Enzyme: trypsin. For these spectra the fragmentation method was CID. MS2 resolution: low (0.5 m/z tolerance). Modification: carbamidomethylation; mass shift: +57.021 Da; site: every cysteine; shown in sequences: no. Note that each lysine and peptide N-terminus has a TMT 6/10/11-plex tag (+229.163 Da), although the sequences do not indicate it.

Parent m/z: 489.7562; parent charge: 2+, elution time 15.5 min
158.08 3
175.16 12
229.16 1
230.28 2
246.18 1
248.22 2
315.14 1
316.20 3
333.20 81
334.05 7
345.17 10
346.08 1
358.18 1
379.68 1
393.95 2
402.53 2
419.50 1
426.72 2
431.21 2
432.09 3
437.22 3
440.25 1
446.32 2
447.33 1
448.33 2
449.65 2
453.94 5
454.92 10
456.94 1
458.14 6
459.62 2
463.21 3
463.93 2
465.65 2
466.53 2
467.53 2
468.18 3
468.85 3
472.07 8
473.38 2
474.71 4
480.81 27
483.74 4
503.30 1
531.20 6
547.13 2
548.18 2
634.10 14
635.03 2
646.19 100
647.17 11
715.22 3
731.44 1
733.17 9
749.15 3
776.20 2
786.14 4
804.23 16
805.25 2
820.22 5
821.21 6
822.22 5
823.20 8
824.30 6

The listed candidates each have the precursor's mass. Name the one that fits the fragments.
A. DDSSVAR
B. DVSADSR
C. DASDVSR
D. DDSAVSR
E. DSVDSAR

E

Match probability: 0.99
Annotated peaks: y1-NH3 at 158.08; y1 at 175.16; y3-NH3 at 316.20; y3 at 333.20; b1 at 345.17; b2 at 432.09; precursor-H2O^2 at 480.81; b3 at 531.20; y6 at 634.10; y6 iso1 at 635.03; b4 at 646.19; b4 iso1 at 647.17; b5-H2O at 715.22; b5 at 733.17; b6-H2O at 786.14; b6 at 804.23; b6 iso1 at 805.25